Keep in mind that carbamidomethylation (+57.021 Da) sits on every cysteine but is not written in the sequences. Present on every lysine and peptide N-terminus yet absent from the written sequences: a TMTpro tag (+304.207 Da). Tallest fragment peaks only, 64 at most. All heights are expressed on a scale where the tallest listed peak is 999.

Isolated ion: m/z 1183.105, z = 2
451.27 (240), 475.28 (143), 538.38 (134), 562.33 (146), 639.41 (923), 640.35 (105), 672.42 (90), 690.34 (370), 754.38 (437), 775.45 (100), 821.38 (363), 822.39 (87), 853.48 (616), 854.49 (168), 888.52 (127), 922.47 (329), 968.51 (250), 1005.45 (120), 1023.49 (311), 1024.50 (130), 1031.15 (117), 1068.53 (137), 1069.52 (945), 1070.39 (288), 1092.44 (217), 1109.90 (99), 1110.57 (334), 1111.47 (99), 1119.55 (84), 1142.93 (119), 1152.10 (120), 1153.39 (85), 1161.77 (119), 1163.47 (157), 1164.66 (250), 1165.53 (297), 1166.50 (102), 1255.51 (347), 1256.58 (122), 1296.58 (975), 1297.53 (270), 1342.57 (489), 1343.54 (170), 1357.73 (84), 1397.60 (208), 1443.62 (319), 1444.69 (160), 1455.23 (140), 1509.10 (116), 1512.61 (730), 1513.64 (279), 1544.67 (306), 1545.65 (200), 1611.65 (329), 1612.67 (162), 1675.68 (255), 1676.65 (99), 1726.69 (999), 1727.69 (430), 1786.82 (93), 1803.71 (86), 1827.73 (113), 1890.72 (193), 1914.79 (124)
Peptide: GLSQMTTSADTDVDTSK
Probability correct: 0.99
Could also be: none close
Elemental formula: C85[13C]14H167N21[15N]4O38S
Calculated monoisotopic mass: 2364.1976 Da
Explained intensity: 87%
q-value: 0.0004
Protein's organism: Homo sapiens
Observed mass: 2364.195 Da
Residues the ladder does not order: G1-L2, A9-D10
Assigned peaks:
* 451.27 = y1
* 475.28 = b2
* 538.38 = y2
* 562.33 = b3
* 639.41 = y3
* 640.35 = y3 isotope
* 672.42 = b4-H2O
* 690.34 = b4
* 754.38 = y4
* 821.38 = b5
* 822.39 = b5 isotope
* 853.48 = y5
* 854.49 = y5 isotope
* 922.47 = b6
* 968.51 = y6
* 1005.45 = b7-H2O
* 1023.49 = b7
* 1024.50 = b7 isotope
* 1069.52 = y7
* 1070.39 = y7 isotope
* 1092.44 = b8-H2O
* 1110.57 = b8
* 1111.47 = b8 isotope
* 1163.47 = b9-H2O
* 1255.51 = y9
* 1256.58 = y9 isotope
* 1296.58 = b10
* 1297.53 = b10 isotope
* 1342.57 = y10
* 1343.54 = y10 isotope
* 1397.60 = b11
* 1443.62 = y11
* 1444.69 = y11 isotope
* 1512.61 = b12
* 1513.64 = b12 isotope
* 1544.67 = y12
* 1545.65 = y12 isotope
* 1611.65 = b13
* 1612.67 = b13 isotope
* 1675.68 = y13
* 1676.65 = y13 isotope
* 1726.69 = b14
* 1727.69 = b14 isotope
* 1786.82 = y14-NH3
* 1803.71 = y14
* 1827.73 = b15
* 1890.72 = y15
* 1914.79 = b16

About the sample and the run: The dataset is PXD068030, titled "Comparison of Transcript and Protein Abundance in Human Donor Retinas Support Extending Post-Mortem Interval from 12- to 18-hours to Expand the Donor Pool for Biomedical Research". Species: Homo sapiens. Recorded for this sample: material: retina (macular punch inferior to fovea); mixed in multiplex: post-mortem interval 12 h and 18 h, 7 donors; fraction: high pH fraction 22% acetonitrile. The proteins had been digested by trypsin. Fragmentation: CID; instrument: Orbitrap Eclipse. Fragment tolerance: 0.5 m/z.